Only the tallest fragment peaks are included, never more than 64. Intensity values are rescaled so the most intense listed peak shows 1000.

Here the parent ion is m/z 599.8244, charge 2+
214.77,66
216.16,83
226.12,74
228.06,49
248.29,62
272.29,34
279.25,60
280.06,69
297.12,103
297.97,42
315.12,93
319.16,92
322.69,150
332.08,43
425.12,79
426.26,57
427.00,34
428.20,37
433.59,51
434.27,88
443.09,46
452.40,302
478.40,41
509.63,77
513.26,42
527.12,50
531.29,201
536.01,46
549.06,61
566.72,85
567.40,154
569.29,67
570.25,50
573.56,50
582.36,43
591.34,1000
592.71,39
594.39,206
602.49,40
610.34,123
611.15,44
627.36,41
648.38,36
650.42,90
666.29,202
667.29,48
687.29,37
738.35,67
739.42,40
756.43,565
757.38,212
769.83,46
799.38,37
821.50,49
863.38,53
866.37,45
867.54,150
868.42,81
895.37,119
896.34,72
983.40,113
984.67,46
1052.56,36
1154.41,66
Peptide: QSVQPKPDATK, confident, 99%
Modifications: none | Molecular formula: C51H87N15O18 | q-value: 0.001 | Order not shown by the fragments: Q1-S2, P5-K6, T10-K11
Assigned peaks:
214.77,66 [unassigned]
216.16,83 [b2]
226.12,74 [unassigned]
228.06,49 [unassigned]
248.29,62 [y2]
272.29,34 [unassigned]
279.25,60 [unassigned]
280.06,69 [unassigned]
297.12,103 [b3-H2O]
297.97,42 [unassigned]
315.12,93 [b3]
319.16,92 [y3]
322.69,150 [unassigned]
332.08,43 [unassigned]
425.12,79 [b4-H2O]
426.26,57 [unassigned]
427.00,34 [unassigned]
428.20,37 [unassigned]
433.59,51 [unassigned]
434.27,88 [y4]
443.09,46 [unassigned]
452.40,302 [unassigned]
478.40,41 [unassigned]
509.63,77 [unassigned]
513.26,42 [y5-H2O]
527.12,50 [unassigned]
531.29,201 [y5]
536.01,46 [unassigned]
549.06,61 [unassigned]
566.72,85 [unassigned]
567.40,154 [unassigned]
569.29,67 [unassigned]
570.25,50 [unassigned]
573.56,50 [unassigned]
582.36,43 [unassigned]
591.34,1000 [unassigned]
592.71,39 [unassigned]
594.39,206 [unassigned]
602.49,40 [unassigned]
610.34,123 [unassigned]
611.15,44 [unassigned]
627.36,41 [unassigned]
648.38,36 [unassigned]
650.42,90 [b6-H2O]
666.29,202 [unassigned]
667.29,48 [unassigned]
687.29,37 [unassigned]
738.35,67 [y7-H2O]
739.42,40 [unassigned]
756.43,565 [y7]
757.38,212 [y7 M+1]
769.83,46 [unassigned]
799.38,37 [unassigned]
821.50,49 [unassigned]
863.38,53 [b8-NH3]
866.37,45 [unassigned]
867.54,150 [y8-NH3]
868.42,81 [y8-NH3 M+1]
895.37,119 [unassigned]
896.34,72 [unassigned]
983.40,113 [unassigned]
984.67,46 [unassigned]
1052.56,36 [unassigned]
1154.41,66 [unassigned]

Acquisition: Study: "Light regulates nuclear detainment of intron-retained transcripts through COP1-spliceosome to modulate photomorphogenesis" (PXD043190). The sample under study is from Arabidopsis thaliana. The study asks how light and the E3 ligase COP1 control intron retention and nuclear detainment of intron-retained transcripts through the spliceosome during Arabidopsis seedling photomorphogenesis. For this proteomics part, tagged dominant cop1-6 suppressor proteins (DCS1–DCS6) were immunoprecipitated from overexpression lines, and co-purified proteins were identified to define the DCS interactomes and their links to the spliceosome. Sample conditions: genotype: DCS6 overexpression (YFP tag); treatment: immunoprecipitation bait DCS6 (YFP tag). Enzymatic digestion was performed using trypsin. MS/MS on Orbitrap Fusion, fragmentation by HCD. Fragment masses are of low resolution, good to about 0.5 m/z.